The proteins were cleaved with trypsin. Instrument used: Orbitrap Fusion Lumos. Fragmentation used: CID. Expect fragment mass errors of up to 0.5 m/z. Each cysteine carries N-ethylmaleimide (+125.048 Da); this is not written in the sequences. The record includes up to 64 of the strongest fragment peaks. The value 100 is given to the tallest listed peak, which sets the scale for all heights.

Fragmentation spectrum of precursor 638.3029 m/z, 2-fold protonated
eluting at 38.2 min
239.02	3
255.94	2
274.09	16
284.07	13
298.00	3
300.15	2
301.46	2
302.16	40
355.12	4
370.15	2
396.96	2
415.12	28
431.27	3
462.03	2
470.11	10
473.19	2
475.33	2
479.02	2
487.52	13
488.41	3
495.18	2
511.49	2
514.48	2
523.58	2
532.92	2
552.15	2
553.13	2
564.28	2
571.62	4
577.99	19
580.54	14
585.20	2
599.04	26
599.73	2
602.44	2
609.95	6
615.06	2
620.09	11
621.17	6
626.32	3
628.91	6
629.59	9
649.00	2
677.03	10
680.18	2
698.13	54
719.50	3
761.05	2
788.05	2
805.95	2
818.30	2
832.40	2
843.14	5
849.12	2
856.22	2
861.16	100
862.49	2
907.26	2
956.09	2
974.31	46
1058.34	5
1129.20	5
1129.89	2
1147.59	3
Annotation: y7 = 861.16, y6 = 698.13, y8 = 974.31, b2 = 302.16, b3 = 415.12, y5 = 599.04, b4 = 577.99, a2 = 274.09, y9 2+ = 580.54, b2-H2O = 284.07, y8 2+ = 487.52, y4 = 470.11, b5 = 677.03, y7-H2O = 843.14, b9 = 1129.20, b8 = 1058.34, y3 = 355.12, y7 2+ = 431.27, y6-H2O = 680.18, y5 2+ = 300.15, b3-H2O = 396.96
Hits:
1. DWLYVEDHAK | 0.99
Formula: C59H82N14O18
Theoretical neutral mass: 1274.5932 Da
Share of listed intensity explained: 78%
Backbone bonds with an ion: 9 of 9
Measured neutral mass: 1274.591 Da
Residues whose order the peaks leave open: none